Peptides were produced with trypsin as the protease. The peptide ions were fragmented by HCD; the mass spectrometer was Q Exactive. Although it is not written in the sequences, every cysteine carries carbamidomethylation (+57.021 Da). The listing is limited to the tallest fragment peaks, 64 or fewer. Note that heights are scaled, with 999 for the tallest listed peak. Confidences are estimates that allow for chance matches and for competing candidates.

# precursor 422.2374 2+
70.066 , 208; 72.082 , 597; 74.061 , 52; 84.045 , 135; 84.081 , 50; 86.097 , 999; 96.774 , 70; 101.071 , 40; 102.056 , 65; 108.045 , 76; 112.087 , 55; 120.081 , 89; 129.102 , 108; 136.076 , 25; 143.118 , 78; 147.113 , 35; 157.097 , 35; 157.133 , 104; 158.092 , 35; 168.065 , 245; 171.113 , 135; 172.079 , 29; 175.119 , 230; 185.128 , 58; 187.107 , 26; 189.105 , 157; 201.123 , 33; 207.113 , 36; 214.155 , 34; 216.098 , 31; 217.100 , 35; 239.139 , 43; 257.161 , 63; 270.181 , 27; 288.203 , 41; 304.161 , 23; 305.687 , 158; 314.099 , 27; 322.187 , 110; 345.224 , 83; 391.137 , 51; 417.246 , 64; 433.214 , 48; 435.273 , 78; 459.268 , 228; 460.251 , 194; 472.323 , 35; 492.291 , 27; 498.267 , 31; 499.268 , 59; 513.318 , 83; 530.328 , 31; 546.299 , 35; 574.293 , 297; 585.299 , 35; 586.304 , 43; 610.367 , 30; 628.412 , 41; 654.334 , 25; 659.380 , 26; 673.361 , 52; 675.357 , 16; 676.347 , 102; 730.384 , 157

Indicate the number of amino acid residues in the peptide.
The peptide is 9 residues long.

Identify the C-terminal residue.
Arginine (R).

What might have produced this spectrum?
LGVDGGLGR
Est. probability: 99%

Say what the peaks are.
  72.082 immonium V
  86.097 immonium L/I
  112.087 immonium R-NH3
  129.102 internal-GV-CO
  143.118 a2
  157.097 internal-GV
  158.092 y1-NH3
  171.113 b2
  175.119 y1
  270.181 b3
  345.224 y3
  459.268 y5
  574.293 y6
  673.361 y7
  730.384 y8

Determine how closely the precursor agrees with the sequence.
That is an error of -0.9 ppm, since the calculated m/z is 422.2378.

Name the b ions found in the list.
b2 and b3.